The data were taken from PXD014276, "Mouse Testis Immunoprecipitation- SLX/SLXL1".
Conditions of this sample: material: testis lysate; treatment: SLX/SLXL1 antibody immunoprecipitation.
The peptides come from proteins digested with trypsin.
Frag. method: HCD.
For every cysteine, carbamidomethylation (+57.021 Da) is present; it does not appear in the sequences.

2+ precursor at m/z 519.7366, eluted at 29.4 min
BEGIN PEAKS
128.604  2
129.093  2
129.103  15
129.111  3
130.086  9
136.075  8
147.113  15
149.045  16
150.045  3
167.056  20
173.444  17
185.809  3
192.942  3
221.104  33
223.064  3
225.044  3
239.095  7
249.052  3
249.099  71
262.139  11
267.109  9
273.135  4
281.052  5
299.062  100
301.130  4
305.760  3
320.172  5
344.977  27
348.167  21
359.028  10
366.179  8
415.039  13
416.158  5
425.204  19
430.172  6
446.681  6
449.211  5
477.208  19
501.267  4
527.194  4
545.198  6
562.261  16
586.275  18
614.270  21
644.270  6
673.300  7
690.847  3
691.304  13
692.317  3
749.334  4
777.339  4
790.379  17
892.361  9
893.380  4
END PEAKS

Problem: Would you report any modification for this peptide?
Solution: Yes. Reportable: cyclisation to pyroglutamate on the N-terminus.

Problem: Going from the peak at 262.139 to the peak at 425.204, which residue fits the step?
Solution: Observed 163.065, residue mass 163.063, matched to tyrosine (Y).

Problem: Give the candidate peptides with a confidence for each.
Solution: (-17.03)-QHVEHYDK (0.99)

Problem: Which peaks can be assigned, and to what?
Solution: 129.103: y(1)-18; 130.086: y(1)-17; 136.075: Imm-Y; 147.113: y(1); 221.104: a(2); 249.099: b(2); 262.139: y(2); 267.109: EH internal; 273.135: HY-28 internal; 301.130: HY internal; 320.172: a(3); 348.167: b(3); 366.179: HVE internal; 416.158: HYD internal; 425.204: y(3); 430.172: EHY internal; 446.681: b(7)^2+; 477.208: b(4); 545.198: EHYD internal; 562.261: y(4); 586.275: a(5); 614.270: b(5); 673.300: y(5)-18; 691.304: y(5); 749.334: a(6); 777.339: b(6); 790.379: y(6); 892.361: b(7)

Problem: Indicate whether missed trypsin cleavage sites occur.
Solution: None were missed.

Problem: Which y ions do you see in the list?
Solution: y1, y2, y3, y4, y5 and y6.

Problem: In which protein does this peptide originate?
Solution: Centrosomal protein of 72 kDa (Cep72, Q9D3R3), residues 572 to 579.